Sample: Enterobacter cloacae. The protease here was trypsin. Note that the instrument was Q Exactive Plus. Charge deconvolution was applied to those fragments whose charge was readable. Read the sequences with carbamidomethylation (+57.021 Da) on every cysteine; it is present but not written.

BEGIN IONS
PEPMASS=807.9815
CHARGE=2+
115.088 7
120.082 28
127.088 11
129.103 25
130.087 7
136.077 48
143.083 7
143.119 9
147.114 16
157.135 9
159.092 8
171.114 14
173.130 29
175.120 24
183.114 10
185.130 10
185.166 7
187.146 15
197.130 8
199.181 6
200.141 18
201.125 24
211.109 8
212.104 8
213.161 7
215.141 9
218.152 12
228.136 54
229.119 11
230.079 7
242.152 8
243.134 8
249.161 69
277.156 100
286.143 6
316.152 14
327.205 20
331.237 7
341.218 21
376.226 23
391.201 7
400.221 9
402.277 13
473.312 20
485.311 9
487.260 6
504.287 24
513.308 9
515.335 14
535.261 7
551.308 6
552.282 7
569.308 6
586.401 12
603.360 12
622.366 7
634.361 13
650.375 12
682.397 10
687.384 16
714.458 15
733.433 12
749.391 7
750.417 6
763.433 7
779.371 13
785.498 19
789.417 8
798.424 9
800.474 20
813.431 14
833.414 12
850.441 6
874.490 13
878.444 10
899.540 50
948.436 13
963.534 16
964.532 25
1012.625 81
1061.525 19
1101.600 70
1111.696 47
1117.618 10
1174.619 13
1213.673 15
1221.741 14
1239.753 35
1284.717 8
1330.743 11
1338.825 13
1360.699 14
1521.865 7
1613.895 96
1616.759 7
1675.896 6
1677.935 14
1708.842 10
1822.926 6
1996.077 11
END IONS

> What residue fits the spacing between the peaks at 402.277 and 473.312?
gap=71.035; residue=alanine (A); residue mass=71.037

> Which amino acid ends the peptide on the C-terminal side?
Residue: lysine (K).

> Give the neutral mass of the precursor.
Taking the proton mass 1.00728 off the m/z and then multiplying by 2 gives 1613.948 Da.

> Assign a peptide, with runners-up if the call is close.
1) YLVQVLNAQIAALAK, very high

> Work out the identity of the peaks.
277.156 b(2), 1012.625 y(10), 249.161 a(2), 899.540 y(9), 136.077 imm(Y), 1111.696 y(11), 1239.753 y(12), 129.103 y(1)-H2O, 201.125 y(2)-NH3, 504.287 b(4), 376.226 b(3), 473.312 y(5), 327.205 int VQV, 785.498 y(8), 200.141 y(2)-H2O, 147.114 y(1), 714.458 y(7), 1338.825 y(13), 402.277 y(4), 218.152 y(2), 603.360 b(5), 586.401 y(6), 130.087 y(1)-NH3, 331.237 y(3), 487.260 b(4)-NH3